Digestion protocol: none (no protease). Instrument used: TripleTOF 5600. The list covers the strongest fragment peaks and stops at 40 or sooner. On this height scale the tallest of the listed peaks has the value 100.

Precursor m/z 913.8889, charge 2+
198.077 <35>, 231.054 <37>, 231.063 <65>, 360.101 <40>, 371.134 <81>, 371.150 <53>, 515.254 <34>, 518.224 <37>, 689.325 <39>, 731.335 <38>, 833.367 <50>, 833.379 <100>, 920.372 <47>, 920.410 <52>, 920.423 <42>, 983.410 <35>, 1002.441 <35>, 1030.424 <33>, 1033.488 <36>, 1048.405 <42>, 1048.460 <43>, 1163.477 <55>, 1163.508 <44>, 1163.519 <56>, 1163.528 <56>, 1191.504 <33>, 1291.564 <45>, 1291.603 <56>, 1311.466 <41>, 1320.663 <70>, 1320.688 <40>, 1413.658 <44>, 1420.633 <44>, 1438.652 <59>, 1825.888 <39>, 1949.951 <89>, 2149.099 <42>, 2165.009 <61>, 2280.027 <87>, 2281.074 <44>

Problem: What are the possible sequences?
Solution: {"[+42.0106]-MNTFQDQSGSSSNREP": "99%"}

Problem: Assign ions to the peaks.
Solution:
| m/z | ion |
|---|---|
| 515.254 | y4+ |
| 689.325 | y6+ |
| 833.379 | y8+ |
| 920.410 | y9+ |
| 1048.460 | y10+ |
| 1163.477 | y11+ |
| 1291.564 | y12+ |
| 1438.652 | y13+ |
| 1030.424 | y10-H2O+ |
| 1420.633 | y13-H2O+ |
| 371.134 | b3-H2O+ |
| 518.224 | b4-H2O+ |

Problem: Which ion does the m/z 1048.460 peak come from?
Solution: m/z 1048.460 is identified as y10+, representing the last 10 residues (QSGSSSNREP), charge 1+.

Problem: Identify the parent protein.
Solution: Nuclear receptor coactivator 4 (NCOA4, Q13772), residues 1 to 16.

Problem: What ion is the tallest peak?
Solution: The peak at m/z 833.379 is the ion y8+, which here means the last 8 residues (GSSSNREP), charge 1+.